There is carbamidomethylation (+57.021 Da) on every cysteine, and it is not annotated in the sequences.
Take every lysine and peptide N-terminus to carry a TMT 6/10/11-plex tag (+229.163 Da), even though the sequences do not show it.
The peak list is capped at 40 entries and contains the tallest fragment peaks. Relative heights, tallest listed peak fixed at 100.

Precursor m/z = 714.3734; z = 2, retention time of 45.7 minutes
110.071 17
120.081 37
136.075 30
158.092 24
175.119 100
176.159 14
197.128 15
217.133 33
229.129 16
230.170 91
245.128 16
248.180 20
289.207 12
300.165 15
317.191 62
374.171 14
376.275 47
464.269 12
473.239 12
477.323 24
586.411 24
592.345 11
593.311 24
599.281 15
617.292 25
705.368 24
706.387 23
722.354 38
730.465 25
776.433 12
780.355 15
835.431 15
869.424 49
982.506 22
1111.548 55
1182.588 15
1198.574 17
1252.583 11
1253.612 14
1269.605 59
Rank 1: SFEEFIEAAR (99%)
Modified residues: only the fixed ones | Calculated mass: 1426.7295 Da | Precursor mass error: +1.9 ppm | Explained intensity: 59% | Cleavages seen: 8 of 9 | Termini: one end was not made by the enzyme | Order taken from the database: S1-F2
Interpreted peaks:
m/z 175.119: y1
m/z 230.170: whole tag
m/z 317.191: y3
m/z 1111.548: b7
m/z 869.424: b5
m/z 722.354: b4
m/z 120.081: imm F
m/z 705.368: p-H2O++
m/z 158.092: y1-NH3
m/z 593.311: b3
m/z 706.387: y6
m/z 982.506: b6
m/z 229.129: y2-NH3
m/z 1182.588: b8
m/z 835.431: y7
m/z 300.165: y3-NH3
m/z 1253.612: b9
m/z 464.269: b2
m/z 289.207: a1

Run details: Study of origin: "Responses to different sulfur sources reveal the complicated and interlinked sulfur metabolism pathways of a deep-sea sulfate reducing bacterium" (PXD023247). Sample species: Oceanidesulfovibrio marinus. Sample details: run type: fraction series; strain: CS1; material: cells. Peptides were generated by digestion with trypsin. Spectra from Q Exactive Plus, fragmentation method HCD.